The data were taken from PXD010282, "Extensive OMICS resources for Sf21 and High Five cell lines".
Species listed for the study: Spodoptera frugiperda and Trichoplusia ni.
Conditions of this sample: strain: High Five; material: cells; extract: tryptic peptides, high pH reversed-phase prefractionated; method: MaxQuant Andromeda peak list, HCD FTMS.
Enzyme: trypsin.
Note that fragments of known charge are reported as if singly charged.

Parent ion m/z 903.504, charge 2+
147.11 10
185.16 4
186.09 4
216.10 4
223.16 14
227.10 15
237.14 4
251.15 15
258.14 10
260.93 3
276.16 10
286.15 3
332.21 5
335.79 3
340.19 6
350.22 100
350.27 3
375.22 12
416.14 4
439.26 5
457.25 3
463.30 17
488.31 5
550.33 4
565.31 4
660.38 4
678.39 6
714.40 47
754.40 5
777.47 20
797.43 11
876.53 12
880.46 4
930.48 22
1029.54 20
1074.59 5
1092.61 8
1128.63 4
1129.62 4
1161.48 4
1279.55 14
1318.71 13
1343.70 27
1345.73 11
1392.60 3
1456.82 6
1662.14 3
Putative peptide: LVHISQVVSEPEIVEK
ID confidence: near certain
Alternative assignments: none found
Chemical formula: C81H136N20O26 | Source protein: Protein transport protein Sec31A isoform X1 (LOC113497802, A0A7E5VYH3) | Protein positions: 408-423 | Species: Trichoplusia ni
Fragment ions: 147.11: y(1); 185.16: a(2); 216.10: int. SQ; 223.16: int. HI-CO; 227.10: int. EP; 237.14: int. VH; 251.15: int. HI; 258.14: y(2)-H2O; 276.16: y(2); 332.21: b(3)-H2O; 340.19: int. PEI; 350.22: b(3); 375.22: y(3); 439.26: int. PEIV; 463.30: b(4); 488.31: y(4); 550.33: b(5); 660.38: b(6)-H2O; 678.39: b(6); 714.40: y(6); 777.47: b(7); 797.43: y(14)++; 876.53: b(8); 930.48: y(8); 1029.54: y(9); 1074.59: b(10)-H2O; 1092.61: b(10); 1128.63: y(10); 1318.71: b(12); 1343.70: y(12); 1456.82: y(13)